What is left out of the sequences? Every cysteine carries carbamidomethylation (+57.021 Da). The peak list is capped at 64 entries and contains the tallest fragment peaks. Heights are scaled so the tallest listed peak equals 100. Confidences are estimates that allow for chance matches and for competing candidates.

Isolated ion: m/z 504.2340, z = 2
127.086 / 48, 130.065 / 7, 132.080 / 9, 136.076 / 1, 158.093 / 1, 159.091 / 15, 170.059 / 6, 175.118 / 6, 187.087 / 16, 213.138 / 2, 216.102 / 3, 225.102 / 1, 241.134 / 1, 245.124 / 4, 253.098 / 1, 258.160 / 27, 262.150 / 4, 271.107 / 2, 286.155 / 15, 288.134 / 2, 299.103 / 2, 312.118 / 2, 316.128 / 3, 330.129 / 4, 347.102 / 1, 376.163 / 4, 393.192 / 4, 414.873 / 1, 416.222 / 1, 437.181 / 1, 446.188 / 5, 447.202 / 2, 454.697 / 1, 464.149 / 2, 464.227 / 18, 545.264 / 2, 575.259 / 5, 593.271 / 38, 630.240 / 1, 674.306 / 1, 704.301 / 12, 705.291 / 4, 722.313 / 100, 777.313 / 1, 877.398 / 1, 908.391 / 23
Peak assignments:
175.12 y1
262.15 y2
393.19 y3
464.23 y4
593.27 y5
722.31 y6
908.39 y7
454.70 y7²⁺
286.16 b2
158.09 y1-NH3
245.12 y2-NH3
376.16 y3-NH3
447.20 y4-NH3
575.26 y5-H2O
288.13 y5-H2O²⁺
704.30 y6-H2O
705.29 y6-NH3
446.19 y7-NH3²⁺
258.16 a2
312.12 int. EEA-H2O
316.13 int. WE
330.13 int. EEA
159.09 imm W
Leading candidate: VWEEAMSR (prob. 99%)
Modifications: none; Formula: C43H66N12O14S; Theoretical neutral mass: 1006.4542 Da; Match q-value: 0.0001; From protein: Extracellular matrix protein 1 (ECM1, Q16610); Protein positions: 236-243; Protein's organism: Homo sapiens; Measured neutral mass: 1006.453 Da; Stretches of unproven order: none

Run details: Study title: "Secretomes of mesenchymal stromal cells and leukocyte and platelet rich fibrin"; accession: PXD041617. The sample comes from Homo sapiens. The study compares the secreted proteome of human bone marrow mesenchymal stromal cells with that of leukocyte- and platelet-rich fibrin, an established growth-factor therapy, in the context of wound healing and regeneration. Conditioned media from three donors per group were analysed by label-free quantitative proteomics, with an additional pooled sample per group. Conditions of this sample: material: L-PRF conditioned medium; extract: conditioned medium, 3 kDa ultrafiltration. The proteins had been digested by trypsin. Mass spectrometer: LTQ Orbitrap Elite. Fragmentation method: HCD.